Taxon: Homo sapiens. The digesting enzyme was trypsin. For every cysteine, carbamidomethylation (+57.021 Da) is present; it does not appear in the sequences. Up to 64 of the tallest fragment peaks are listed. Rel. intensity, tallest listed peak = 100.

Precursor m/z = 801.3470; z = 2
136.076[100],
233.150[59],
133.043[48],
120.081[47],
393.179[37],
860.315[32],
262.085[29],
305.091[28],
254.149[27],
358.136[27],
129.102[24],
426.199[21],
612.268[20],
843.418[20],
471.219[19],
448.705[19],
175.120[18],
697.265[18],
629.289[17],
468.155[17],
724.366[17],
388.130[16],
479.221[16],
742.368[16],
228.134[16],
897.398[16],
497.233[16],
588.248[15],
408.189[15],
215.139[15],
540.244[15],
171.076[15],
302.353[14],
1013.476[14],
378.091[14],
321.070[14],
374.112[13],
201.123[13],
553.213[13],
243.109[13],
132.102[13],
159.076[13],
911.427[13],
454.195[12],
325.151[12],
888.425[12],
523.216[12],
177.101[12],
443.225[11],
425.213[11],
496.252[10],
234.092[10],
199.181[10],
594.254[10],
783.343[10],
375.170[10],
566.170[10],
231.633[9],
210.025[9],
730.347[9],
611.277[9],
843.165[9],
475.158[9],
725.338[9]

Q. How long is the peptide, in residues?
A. Length: 15 residues.

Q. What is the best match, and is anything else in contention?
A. ASLNGADIYSGCCTL (confidence 0.99)

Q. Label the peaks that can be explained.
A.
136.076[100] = Y immonium,
233.150[59] = y_2,
133.043[48] = C(cam) immonium,
120.081[47] = ?,
393.179[37] = y_3,
860.315[32] = ?,
262.085[29] = internal CT,
305.091[28] = internal SGC,
254.149[27] = b_3-18,
358.136[27] = internal NGAD,
129.102[24] = ?,
426.199[21] = b_5-17,
612.268[20] = b_7-17,
843.418[20] = ?,
471.219[19] = ?,
448.705[19] = ?,
175.120[18] = ?,
697.265[18] = y_6,
629.289[17] = b_7,
468.155[17] = internal YSGC,
724.366[17] = b_8-18,
388.130[16] = ?,
479.221[16] = ?,
742.368[16] = b_8,
228.134[16] = internal LN,
897.398[16] = ?,
497.233[16] = b_6-17,
588.248[15] = ?,
408.189[15] = ?,
215.139[15] = y_2-18,
540.244[15] = ?,
171.076[15] = ?,
302.353[14] = ?,
1013.476[14] = ?,
378.091[14] = internal GCC,
321.070[14] = internal CC,
374.112[13] = ?,
201.123[13] = internal SL,
553.213[13] = y_4,
243.109[13] = internal NGA,
132.102[13] = y_1,
159.076[13] = b_2,
911.427[13] = ?,
454.195[12] = ?,
325.151[12] = ?,
888.425[12] = ?,
523.216[12] = ?,
177.101[12] = ?,
443.225[11] = b_5,
425.213[11] = b_5-18,
496.252[10] = b_6-18,
234.092[10] = internal CT-28,
199.181[10] = ?,
594.254[10] = ?,
783.343[10] = ?,
375.170[10] = y_3-18,
566.170[10] = ?,
231.633[9] = ?,
210.025[9] = ?,
730.347[9] = ?,
611.277[9] = b_7-18,
843.165[9] = ?,
475.158[9] = ?,
725.338[9] = ?

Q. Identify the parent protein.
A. Heterogeneous nuclear ribonucleoprotein L (HNRNPL, P14866), residues 249 to 263.